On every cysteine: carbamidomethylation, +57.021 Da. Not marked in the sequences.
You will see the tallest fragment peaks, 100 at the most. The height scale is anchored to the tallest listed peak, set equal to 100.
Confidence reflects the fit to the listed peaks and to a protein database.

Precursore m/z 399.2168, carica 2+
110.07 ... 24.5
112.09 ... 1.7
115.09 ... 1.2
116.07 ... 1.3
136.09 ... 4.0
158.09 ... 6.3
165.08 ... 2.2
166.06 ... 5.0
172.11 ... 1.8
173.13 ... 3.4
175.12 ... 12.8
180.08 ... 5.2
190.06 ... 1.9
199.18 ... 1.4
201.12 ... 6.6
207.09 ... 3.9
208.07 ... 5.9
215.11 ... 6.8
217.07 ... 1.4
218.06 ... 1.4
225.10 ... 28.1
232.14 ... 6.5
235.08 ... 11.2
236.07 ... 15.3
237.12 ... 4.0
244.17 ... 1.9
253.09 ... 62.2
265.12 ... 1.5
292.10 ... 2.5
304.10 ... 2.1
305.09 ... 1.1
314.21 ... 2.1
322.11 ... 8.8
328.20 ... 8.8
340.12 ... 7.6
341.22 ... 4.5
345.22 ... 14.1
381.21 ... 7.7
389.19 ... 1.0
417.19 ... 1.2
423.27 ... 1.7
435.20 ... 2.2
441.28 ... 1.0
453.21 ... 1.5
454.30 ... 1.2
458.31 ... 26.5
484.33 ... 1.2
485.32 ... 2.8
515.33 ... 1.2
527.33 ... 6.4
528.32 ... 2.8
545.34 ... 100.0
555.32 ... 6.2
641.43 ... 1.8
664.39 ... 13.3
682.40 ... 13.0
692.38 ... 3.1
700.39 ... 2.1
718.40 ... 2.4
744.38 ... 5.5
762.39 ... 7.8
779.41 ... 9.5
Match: DHSLIGR
Estimated confidence: moderate
Other possibilities: DHSLLGR - very low
Leucine and isoleucine cannot be told apart here.
Neutral mass: 796.419 Da
Peak assignments (best match): 110.07 [immonium H]; 112.09 [immonium R-NH3]; 158.09 [y1-NH3]; 173.13 [int SL-CO]; 175.12 [y1]; 201.12 [int SL]; 215.11 [y2-NH3]; 225.10 [a2]; 232.14 [y2]; 235.08 [b2-H2O]; 253.09 [b2]; 314.21 [int SLI]; 322.11 [b3-H2O]; 328.20 [y3-NH3]; 340.12 [b3]; 345.22 [y3]; 435.20 [b4-H2O]; 441.28 [y4-NH3]; 453.21 [b4]; 458.31 [y4]; 527.33 [y5-H2O]; 545.34 [y5]; 664.39 [y6-H2O]; 682.40 [y6]

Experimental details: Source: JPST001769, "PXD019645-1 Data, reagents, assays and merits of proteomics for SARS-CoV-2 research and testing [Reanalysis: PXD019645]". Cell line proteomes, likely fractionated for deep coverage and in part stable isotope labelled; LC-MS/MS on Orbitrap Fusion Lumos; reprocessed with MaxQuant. Protein cleavage by trypsin. Instrument: Orbitrap Fusion Lumos.